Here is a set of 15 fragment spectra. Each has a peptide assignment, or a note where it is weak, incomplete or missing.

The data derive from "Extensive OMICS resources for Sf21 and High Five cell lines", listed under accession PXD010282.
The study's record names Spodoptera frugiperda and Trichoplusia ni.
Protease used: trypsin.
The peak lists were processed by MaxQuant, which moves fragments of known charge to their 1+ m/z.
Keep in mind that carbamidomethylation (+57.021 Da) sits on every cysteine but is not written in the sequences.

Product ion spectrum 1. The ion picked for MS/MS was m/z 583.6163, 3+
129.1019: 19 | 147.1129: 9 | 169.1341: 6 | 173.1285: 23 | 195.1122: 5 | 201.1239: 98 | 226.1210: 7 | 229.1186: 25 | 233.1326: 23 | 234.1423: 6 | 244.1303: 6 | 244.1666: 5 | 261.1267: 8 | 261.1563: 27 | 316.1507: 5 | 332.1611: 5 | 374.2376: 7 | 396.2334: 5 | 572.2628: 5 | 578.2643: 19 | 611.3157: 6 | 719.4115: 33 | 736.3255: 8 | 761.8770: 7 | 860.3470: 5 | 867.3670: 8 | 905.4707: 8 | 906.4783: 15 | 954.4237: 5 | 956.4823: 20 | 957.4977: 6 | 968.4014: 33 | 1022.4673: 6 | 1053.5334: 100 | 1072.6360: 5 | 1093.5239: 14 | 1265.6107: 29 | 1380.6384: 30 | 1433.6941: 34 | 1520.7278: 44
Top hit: unknown

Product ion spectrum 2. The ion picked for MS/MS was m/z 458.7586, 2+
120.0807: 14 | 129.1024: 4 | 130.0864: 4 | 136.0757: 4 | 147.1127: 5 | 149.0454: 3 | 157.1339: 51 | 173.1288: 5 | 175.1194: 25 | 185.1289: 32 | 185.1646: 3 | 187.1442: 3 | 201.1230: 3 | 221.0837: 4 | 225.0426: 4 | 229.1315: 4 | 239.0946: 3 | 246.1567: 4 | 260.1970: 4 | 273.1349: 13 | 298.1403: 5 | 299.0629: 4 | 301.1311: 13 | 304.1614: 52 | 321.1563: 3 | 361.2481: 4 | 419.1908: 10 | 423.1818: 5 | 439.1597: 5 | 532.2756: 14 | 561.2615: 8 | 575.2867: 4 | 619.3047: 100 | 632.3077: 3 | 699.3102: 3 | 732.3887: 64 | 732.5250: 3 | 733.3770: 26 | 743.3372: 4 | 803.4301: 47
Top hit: LAISLDER
Est. probability: 95%
Modified residues: none
Formula: C39H69N11O14
Share of listed intensity explained: 71%
Residues the ladder does not order: none
Assignments: a2 157.1339, internal IS-CO 173.1288, y1 175.1194, b2 185.1289, internal IS 201.1230, y2 304.1614, y3 419.1908, y4 532.2756, y5 619.3047, y6 732.3887, y7 803.4301

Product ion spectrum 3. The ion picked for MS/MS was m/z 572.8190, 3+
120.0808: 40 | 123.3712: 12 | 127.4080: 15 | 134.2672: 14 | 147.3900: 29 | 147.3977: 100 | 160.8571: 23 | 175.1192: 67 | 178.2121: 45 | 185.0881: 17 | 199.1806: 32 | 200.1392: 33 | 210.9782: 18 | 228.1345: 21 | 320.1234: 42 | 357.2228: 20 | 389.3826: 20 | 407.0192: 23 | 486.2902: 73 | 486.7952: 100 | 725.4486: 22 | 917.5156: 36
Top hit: unidentified

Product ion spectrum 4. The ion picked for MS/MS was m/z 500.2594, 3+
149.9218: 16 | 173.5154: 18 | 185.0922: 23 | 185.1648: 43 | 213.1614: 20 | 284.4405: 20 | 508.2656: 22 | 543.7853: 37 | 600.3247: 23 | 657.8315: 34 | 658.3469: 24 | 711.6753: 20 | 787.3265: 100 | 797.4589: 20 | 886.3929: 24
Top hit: SPDLASSHSNSLRK
Est. probability: 90%
Modified residues: none
Formula: C61H103N21O23
Share of listed intensity explained: 31%
Residues the ladder does not order: S1-P2, S6-K14
Assignments: b2 185.0922, y9²⁺ 508.2656, y10²⁺ 543.7853, y11²⁺ 600.3247, y12²⁺ 657.8315

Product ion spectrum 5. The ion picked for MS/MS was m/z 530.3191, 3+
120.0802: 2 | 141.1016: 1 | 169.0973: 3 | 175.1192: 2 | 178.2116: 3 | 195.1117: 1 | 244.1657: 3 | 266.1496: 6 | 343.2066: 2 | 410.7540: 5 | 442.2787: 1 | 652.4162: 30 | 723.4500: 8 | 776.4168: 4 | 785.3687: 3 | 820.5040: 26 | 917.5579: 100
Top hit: unidentified

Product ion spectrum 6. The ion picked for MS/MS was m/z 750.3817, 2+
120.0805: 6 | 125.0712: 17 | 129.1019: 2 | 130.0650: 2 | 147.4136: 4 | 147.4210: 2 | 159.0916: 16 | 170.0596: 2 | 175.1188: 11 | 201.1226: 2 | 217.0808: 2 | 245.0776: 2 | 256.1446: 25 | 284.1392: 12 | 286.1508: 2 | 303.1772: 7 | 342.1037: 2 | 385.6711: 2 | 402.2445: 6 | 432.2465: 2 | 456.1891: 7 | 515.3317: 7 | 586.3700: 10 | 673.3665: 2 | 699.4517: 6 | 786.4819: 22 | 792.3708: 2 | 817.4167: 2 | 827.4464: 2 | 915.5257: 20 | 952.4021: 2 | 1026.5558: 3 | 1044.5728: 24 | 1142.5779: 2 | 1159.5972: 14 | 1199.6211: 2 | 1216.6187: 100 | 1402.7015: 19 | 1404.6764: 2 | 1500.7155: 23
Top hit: WPGDIHAFRCLK
Est. probability: 45%
Assignments: imm F 120.0805, y1-H2O 129.1019, imm W 159.0916, a2 256.1446, b2 284.1392, b4 456.1891, y8 1044.5728, y9-NH3 1142.5779, y9 1159.5972, y10 1216.6187

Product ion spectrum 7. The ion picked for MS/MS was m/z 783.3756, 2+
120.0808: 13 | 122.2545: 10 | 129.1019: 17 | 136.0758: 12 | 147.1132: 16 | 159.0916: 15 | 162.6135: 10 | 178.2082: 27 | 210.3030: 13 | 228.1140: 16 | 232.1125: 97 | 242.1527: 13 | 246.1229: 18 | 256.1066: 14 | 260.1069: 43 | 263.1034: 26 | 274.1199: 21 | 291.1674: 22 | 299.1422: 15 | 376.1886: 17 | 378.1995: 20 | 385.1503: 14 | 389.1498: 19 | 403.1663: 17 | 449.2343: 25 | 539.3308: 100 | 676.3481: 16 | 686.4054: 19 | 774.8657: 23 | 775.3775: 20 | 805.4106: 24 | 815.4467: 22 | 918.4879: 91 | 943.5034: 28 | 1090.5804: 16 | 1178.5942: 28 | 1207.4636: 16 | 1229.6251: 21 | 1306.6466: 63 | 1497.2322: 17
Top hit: none found

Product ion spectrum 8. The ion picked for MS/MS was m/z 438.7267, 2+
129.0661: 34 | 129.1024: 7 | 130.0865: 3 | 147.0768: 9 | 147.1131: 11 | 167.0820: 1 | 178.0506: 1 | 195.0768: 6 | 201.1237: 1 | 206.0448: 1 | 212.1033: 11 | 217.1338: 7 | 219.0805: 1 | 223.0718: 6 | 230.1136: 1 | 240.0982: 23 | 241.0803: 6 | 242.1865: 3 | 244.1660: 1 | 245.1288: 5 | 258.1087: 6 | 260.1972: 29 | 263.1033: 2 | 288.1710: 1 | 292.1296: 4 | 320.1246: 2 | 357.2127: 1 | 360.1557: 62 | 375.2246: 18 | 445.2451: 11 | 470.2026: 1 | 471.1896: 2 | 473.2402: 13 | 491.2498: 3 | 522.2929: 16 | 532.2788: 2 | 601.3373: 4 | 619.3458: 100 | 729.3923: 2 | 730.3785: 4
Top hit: EQPFDLK
Est. probability: 90%
Modified residues: none
Formula: C40H61N9O13
Share of listed intensity explained: 76%
Residues the ladder does not order: E1-Q2
Assignments: y1-H2O 129.1024, y1-NH3 130.0865, y1 147.1131, internal PF-CO 217.1338, a2 230.1136, b2-H2O 240.0982, b2-NH3 241.0803, y2-H2O 242.1865, internal PF 245.1288, b2 258.1087, y2 260.1972, internal FD 263.1033, y3-H2O 357.2127, internal PFD 360.1557, y3 375.2246, internal PFDL 473.2402, y4 522.2929, y5-H2O 601.3373, y5 619.3458, y6-H2O 729.3923, y6-NH3 730.3785

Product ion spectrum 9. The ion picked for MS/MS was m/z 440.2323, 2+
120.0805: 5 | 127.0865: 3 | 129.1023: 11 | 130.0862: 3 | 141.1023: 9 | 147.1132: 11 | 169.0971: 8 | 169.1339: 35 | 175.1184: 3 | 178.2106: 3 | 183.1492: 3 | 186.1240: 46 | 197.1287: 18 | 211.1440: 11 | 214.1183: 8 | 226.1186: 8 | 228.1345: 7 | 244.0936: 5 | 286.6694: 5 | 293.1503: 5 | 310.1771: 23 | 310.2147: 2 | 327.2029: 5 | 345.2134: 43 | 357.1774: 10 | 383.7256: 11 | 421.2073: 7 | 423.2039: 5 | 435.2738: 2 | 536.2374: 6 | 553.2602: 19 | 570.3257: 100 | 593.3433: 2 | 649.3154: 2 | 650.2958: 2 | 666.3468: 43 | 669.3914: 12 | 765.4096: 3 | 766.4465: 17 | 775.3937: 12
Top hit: NVLNEYK
Est. probability: 85%
Modified residues: none
Formula: C39H62N10O13
Share of listed intensity explained: 38%
Residues the ladder does not order: N4-E5
Assignments: y1-H2O 129.1023, y1-NH3 130.0862, y1 147.1132, a2 186.1240, b2 214.1183, y2-NH3 293.1503, y2 310.1771, b3 327.2029, internal LNE 357.1774, y3-H2O 421.2073, y4-NH3 536.2374, y4 553.2602, y5-NH3 649.3154, y5 666.3468, y6 765.4096

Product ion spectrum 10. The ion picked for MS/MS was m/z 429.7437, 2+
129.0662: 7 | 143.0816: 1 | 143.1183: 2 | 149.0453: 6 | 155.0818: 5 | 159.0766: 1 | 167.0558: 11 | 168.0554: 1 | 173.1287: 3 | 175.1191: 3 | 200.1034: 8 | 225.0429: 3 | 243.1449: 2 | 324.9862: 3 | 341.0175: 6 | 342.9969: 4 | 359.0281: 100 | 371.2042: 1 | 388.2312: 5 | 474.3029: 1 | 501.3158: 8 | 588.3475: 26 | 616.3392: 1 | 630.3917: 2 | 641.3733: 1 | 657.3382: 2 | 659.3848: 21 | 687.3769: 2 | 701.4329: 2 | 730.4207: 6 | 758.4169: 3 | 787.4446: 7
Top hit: AGAASLNVR
Est. probability: 99%
Modified residues: none
Formula: C35H63N13O12
Share of listed intensity explained: 37%
Residues the ladder does not order: N7-V8
Assignments: b2 129.0662, y1 175.1191, b3 200.1034, y3-NH3 371.2042, y3 388.2312, y4 501.3158, y5 588.3475, y6-H2O 641.3733, y6 659.3848, y7 730.4207, y8 787.4446

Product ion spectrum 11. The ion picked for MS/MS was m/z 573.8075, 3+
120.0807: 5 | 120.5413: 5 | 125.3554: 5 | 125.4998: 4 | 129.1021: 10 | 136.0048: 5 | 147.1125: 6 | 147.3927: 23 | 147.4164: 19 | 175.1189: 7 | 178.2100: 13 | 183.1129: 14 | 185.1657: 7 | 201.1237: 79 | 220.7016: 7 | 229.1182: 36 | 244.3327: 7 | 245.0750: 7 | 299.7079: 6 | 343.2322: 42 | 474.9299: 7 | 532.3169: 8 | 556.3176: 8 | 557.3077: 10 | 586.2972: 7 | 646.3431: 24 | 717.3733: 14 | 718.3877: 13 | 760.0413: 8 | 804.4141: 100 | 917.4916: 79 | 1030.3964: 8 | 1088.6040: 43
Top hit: no confident match

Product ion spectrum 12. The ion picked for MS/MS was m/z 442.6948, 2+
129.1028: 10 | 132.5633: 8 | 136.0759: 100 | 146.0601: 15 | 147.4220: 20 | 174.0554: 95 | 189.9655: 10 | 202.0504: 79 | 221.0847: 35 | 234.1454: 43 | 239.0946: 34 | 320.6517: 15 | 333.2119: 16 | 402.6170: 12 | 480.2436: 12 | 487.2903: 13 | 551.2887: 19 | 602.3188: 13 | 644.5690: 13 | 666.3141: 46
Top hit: unknown

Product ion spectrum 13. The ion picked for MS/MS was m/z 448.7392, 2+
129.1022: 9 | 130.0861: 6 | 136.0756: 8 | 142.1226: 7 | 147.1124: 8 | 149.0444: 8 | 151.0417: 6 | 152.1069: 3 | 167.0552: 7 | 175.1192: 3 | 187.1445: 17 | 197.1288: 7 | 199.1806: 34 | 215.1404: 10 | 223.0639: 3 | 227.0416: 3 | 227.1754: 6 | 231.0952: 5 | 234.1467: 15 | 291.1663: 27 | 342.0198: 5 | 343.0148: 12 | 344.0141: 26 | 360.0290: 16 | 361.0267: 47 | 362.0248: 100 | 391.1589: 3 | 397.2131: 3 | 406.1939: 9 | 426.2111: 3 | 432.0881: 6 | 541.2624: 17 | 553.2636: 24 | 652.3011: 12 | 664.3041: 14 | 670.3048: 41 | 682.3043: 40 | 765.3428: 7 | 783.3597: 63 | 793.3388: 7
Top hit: LLESGYSK
Est. probability: 90%
Modified residues: none
Formula: C40H65N9O14
Share of listed intensity explained: 25%
Residues the ladder does not order: S4-G5
Assignments: y1-H2O 129.1022, y1-NH3 130.0861, imm Y 136.0756, y1 147.1124, a2 199.1806, b2 227.1754, y2 234.1467, y3 397.2131, y5 541.2624, y6-H2O 652.3011, y6 670.3048

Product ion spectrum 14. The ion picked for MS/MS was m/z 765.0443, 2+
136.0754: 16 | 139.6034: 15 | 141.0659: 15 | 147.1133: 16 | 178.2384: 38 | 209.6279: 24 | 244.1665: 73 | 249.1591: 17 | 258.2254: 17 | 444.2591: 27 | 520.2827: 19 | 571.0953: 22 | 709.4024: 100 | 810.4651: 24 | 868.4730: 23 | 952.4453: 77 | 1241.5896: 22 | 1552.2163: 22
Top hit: no peptide assigned

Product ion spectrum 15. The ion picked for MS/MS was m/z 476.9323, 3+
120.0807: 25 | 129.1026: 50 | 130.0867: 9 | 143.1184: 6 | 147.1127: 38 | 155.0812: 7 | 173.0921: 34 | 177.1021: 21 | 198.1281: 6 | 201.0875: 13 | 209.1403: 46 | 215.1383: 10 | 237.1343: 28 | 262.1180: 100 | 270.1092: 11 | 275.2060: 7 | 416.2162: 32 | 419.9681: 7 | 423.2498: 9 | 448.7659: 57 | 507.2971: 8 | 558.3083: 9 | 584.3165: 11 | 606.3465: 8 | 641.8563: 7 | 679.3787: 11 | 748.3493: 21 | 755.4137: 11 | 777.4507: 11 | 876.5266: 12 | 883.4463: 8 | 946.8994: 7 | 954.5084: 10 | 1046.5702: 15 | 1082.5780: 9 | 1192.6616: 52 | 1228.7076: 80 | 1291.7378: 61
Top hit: AEINRLEQEAKK
Est. probability: 95%
Modified residues: none
Formula: C60H105N19O21
Share of listed intensity explained: 32%
Residues the ladder does not order: N4-R5, L6-Q8, E9-A10
Assignments: y1-H2O 129.1026, y1-NH3 130.0867, y1 147.1127, a2 173.0921, b2 201.0875, y2 275.2060, y9²⁺ 558.3083, b5 584.3165, y10-NH3²⁺ 606.3465, y11²⁺ 679.3787, b8 954.5084, y10 1228.7076